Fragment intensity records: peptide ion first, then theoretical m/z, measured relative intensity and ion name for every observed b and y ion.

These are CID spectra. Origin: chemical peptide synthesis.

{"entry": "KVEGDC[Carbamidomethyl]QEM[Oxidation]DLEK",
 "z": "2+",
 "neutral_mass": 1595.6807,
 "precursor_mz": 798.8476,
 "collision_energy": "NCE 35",
 "productMz": [1468.593,1450.583,1369.525,1321.540,1240.482,1208.456,1183.461,1093.429,1068.434,946.393,908.403,817.351,780.344,734.800,725.795,689.292,685.266,661.274,651.302,620.745,604.732,592.234,547.218,534.720,529.262,504.266,473.700,454.705,414.235,389.239,357.213,276.155,228.171],
 "i": [38.23,51.32,79.83,31.15,100.00,63.48,15.04,11.46,98.24,38.62,12.52,13.53,30.10,38.04,10.37,10.71,12.59,5.12,36.40,6.60,10.56,0.91,2.21,3.33,70.31,23.11,1.43,0.89,2.89,44.65,22.34,12.08,2.08],
 "label": ["y12","b12","y11","b11","y10","b10","y9","b9","y8","b8","y7","b7","y6","y12 2+","b12 2+","b6","y11 2+","b11 2+","y5","y10 2+","b10 2+","y9 2+","b9 2+","y8 2+","b5","y4","b8 2+","y7 2+","b4","y3","b3","y2","b2"]}

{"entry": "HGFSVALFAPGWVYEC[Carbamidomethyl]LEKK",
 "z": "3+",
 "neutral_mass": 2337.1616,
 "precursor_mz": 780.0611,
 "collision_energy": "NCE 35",
 "productMz": [1739.883,1661.811,1626.798,1532.769,1479.730,1408.693,1369.705,1311.640,1270.637,1254.619,1096.535,1084.557,1068.539,1027.536,969.471,967.967,955.498,930.483,911.424,905.963,870.445,859.446,831.409,813.903,806.408,766.888,740.369,712.378,704.850,685.356,677.365,656.324,635.822,627.813,599.294,534.773,528.257,517.334,514.272,485.239,465.745,430.227,429.188,404.250,356.692,342.156,339.186,300.150,275.208,259.171],
 "i": [0.22,0.34,1.71,0.47,4.64,26.15,4.18,5.50,4.01,4.05,3.34,7.89,18.71,2.38,28.17,1.43,8.11,55.22,1.22,15.86,10.53,18.99,4.26,6.50,7.70,2.59,24.52,33.54,100.00,5.45,8.01,4.12,2.89,7.60,14.87,4.84,5.28,2.38,3.23,5.33,3.38,6.95,2.62,2.17,3.51,6.57,0.86,1.94,3.68,0.63],
 "label": ["y14","b15","y13","b14","y12","y11","b13","y10","b12","y9","b19 2+","b11","y8","b10","y7","b17 2+","y16 2+","b9","b16 2+","y15 2+","y14 2+","b8","b15 2+","y13 2+","y6","b14 2+","y12 2+","b7","y11 2+","b13 2+","y5","y10 2+","b12 2+","y9 2+","b6","y8 2+","b5","y4","b10 2+","y7 2+","b9 2+","b8 2+","b4","y3","b7 2+","b3","y5 2+","b6 2+","y2","y4 2+"]}

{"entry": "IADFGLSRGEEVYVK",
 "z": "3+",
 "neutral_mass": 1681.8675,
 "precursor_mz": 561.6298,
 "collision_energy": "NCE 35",
 "productMz": [1274.638,1175.569,1066.553,1046.526,979.521,860.462,823.420,785.399,768.888,766.398,749.880,719.354,704.361,692.367,637.822,637.356,618.833,617.329,590.322,588.288,533.780,523.767,508.313,504.245,490.264,459.246,447.224,430.735,412.213,409.245,319.181,300.155,246.181,205.126,185.128],
 "i": [0.03,0.08,0.03,0.09,0.15,0.11,1.77,33.74,0.64,0.06,100.00,0.34,0.40,13.90,1.40,1.40,19.42,0.78,1.75,0.52,2.96,2.90,0.74,1.47,2.60,0.46,2.17,2.46,0.09,0.28,0.08,2.91,0.17,0.02,3.92],
 "label": ["b12","b11","y9","b10","y8","b8","y7","y14 2+","b14 2+","y6","y13 2+","b13 2+","b7","y12 2+","b12 2+","y5","y11 2+","b6","y10 2+","b11 2+","y9 2+","b10 2+","y4","b5","y8 2+","b9 2+","b4","b8 2+","y7 2+","y3","y5 2+","b3","y2","y3 2+","b2"]}